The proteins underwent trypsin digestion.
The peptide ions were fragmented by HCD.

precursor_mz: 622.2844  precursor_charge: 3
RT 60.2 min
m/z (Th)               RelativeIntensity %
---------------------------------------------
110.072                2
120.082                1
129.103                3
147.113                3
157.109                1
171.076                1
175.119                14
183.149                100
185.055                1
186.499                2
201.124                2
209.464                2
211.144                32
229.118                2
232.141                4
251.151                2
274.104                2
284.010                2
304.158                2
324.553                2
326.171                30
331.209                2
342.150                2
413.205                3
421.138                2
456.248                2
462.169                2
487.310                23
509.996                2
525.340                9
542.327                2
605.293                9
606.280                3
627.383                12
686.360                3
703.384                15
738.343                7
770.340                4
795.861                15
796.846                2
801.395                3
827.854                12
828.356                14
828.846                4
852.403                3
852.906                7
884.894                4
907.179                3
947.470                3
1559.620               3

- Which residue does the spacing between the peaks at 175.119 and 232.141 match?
  Observed 57.022, residue mass 57.021, matched to glycine (G).

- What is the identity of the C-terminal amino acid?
  Arginine, written R.

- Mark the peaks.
  y1	175.119
y2	232.141
y4	487.310
y6	703.384
y14^2	770.340
y15^2	827.854
b2	211.144
b3	326.171
b4	413.205
y1-H2O	157.109
y6-NH3	686.360
y14-CH4SO^2	738.343
a2	183.149
int(LD-CO)	201.124
int(LD)	229.118
int(DSA)	274.104
int(DSAM[Oxidation])	421.138
y15^2 iso1	828.356

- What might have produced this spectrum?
  PLDSAM[Oxidation]SAEEDTDVRGR
Assignment confidence: 0.98

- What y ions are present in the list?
  y1, y2, y4, y6, y14 and y15.

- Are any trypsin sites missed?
  1; cleavage was missed after R15.